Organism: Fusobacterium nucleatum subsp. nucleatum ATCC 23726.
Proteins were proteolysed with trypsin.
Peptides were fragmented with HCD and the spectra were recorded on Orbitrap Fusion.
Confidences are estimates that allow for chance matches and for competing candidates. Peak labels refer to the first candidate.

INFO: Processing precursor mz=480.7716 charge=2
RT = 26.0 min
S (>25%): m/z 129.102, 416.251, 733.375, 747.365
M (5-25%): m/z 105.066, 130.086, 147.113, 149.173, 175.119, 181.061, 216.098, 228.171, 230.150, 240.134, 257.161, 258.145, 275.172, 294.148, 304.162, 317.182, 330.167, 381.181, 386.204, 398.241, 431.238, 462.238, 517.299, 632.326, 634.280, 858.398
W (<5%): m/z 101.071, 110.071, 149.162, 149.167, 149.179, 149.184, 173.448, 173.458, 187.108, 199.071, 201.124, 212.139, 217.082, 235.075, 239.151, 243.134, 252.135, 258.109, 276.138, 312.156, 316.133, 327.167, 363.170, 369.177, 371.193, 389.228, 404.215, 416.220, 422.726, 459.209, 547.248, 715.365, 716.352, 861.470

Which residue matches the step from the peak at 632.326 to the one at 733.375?
A residue mass of 101.048, that of threonine (T), matches the observed gap of 101.049.

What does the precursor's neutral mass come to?
Mass (neutral) 959.529 Da, computed as (m/z − 1.00728) × 2.

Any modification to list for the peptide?
No, none to report.

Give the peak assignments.
129.10: y1-H2O
733.38: y6
258.15: y2-NH3
147.11: y1
275.17: y2
517.30: y4
257.16: y2-H2O
386.20: y3-H2O
632.33: y5
330.17: internal TDL
228.17: b2
130.09: y1-NH3
431.24: y7^2
861.47: y7
459.21: internal TDLE
404.22: y3
716.35: y6-NH3
715.37: y6-H2O
101.07: Q immonium
422.73: y7-NH3^2
371.19: internal LEQ
312.16: internal TDL-H2O

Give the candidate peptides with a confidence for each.
VKTDLEQK
Confidence: confident, 99%
Other contenders: none

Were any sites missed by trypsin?
Missed sites: 1, after K2.